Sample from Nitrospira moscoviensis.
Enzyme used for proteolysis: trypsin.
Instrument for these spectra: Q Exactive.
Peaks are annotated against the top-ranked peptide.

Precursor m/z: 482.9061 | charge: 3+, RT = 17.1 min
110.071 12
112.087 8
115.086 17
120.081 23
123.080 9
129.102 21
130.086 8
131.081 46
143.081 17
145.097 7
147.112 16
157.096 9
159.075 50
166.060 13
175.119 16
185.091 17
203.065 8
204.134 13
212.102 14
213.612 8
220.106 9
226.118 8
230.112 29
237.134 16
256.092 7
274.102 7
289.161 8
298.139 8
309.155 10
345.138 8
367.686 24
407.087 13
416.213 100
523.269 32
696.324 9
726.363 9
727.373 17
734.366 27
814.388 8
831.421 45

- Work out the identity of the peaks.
  110.07 = imm. H, 112.09 = imm. R-NH3, 115.09 = internal AA-CO, 131.08 = a2+, 143.08 = internal AA, 159.08 = b2+, 175.12 = y1+, 203.07 = internal DS, 212.10 = b3-H2O+, 213.61 = y4++, 230.11 = b3+, 256.09 = internal ADS-H2O, 274.10 = internal ADS, 289.16 = y3+, 309.16 = internal PPN, 345.14 = internal AADS, 367.69 = y7++, 416.21 = y8++, 523.27 = y5+, 734.37 = y7+, 814.39 = y8-NH3+, 831.42 = y8+

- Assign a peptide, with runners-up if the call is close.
  SAAADSIPPNPHGGR, 0.99